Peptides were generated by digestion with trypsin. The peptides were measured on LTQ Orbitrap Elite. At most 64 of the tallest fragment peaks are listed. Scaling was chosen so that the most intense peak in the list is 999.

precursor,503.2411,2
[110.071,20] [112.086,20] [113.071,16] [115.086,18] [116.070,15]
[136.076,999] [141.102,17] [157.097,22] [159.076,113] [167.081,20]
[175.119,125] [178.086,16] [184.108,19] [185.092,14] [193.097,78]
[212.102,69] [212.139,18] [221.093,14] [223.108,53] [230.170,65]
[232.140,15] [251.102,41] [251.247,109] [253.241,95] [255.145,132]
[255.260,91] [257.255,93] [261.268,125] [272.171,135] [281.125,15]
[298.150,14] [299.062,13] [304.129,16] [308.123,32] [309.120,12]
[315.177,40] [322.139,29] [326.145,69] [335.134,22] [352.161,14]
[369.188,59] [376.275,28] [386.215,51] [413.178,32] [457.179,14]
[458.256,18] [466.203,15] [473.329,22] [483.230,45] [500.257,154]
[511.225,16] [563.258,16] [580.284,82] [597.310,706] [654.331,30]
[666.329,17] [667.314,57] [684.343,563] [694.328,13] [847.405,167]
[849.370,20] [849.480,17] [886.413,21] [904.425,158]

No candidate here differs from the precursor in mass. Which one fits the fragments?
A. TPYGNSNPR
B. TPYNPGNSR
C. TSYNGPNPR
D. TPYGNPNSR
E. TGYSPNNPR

E
Totals of matched b and y ions: 4 for A, 2 for B, 5 for C, 2 for D and 10 for E.

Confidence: very high
Labelled peaks: 175.119 (y1 +R), 272.171 (y2 +P), 386.215 (y3 +N), 500.257 (y4 +N), 597.310 (y5 +P), 684.343 (y6 +S), 847.405 (y7 +Y), 904.425 (y8 +G), 159.076 (b2 +TG), 322.139 (b3 +Y), 255.145 (y2-NH3), 369.188 (y3-NH3), 483.230 (y4-NH3), 580.284 (y5-NH3), 666.329 (y6-H2O), 667.314 (y6-NH3), 886.413 (y8-H2O), 304.129 (b3-H2O), 157.097 (internal-SP-CO), 167.081 (internal-SP-H2O), 184.108 (internal-PN-CO), 185.092 (internal-SP), 193.097 (internal-GY-CO), 212.102 (internal-PN), 221.093 (internal-GY), 223.108 (internal-YS-CO), 251.102 (internal-YS), 308.123 (internal-GYS), 326.145 (internal-PNN), 413.178 (internal-SPNN), 112.086 (immonium R-NH3), 136.076 (immonium Y)